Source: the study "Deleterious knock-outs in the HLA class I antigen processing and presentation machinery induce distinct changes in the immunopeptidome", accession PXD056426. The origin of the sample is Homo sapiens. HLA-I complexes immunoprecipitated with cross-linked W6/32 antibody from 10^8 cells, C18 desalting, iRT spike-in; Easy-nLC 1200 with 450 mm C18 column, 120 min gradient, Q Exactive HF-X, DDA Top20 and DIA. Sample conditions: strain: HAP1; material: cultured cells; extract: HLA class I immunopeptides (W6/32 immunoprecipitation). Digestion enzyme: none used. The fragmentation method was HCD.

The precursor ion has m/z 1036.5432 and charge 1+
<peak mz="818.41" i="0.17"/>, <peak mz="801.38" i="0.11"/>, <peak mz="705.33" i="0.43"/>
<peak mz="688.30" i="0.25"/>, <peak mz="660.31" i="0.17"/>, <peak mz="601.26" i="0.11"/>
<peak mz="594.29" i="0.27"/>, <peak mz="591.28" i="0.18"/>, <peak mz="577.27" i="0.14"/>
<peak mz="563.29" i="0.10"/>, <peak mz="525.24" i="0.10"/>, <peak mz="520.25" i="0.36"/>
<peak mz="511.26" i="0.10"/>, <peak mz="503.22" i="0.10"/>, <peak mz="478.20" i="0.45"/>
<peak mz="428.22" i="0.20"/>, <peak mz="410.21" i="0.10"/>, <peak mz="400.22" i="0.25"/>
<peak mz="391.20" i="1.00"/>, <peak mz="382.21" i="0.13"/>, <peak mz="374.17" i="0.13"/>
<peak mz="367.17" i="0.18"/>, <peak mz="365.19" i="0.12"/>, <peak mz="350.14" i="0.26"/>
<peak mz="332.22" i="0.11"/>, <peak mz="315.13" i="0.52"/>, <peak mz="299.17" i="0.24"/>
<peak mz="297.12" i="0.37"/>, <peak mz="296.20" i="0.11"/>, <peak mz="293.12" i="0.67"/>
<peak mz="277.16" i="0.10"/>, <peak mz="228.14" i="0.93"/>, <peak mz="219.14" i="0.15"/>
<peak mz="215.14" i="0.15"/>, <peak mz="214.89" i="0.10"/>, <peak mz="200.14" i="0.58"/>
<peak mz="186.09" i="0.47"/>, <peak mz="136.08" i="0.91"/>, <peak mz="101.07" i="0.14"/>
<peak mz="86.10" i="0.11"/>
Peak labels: 86.10 = imm(L/I); 101.07 = imm(Q); 136.08 = imm(Y); 186.09 = int GQ; 200.14 = a2; 215.14 = int IT; 219.14 = y2; 228.14 = b2; 277.16 = int LY; 293.12 = int YE; 297.12 = int EGQ-H2O; 299.17 = int GQI; 315.13 = int EGQ; 332.22 = y3; 350.14 = int YEG; 391.20 = b3; 400.22 = int GQIT; 428.22 = int EGQI; 478.20 = int YEGQ; 503.22 = b4-NH3; 520.25 = b4; 577.27 = b5; 688.30 = b6-NH3; 705.33 = b6; 801.38 = b7-NH3; 818.41 = b7
Rank 1: NLYEGQITV
Posterior probability: 99%
Mods: none; Monoisotopic mass: 1035.5237 Da; Precursor mass error: +11.8 ppm; Matched intensity: 83%; Stretches of unproven order: N1-L2, T8-V9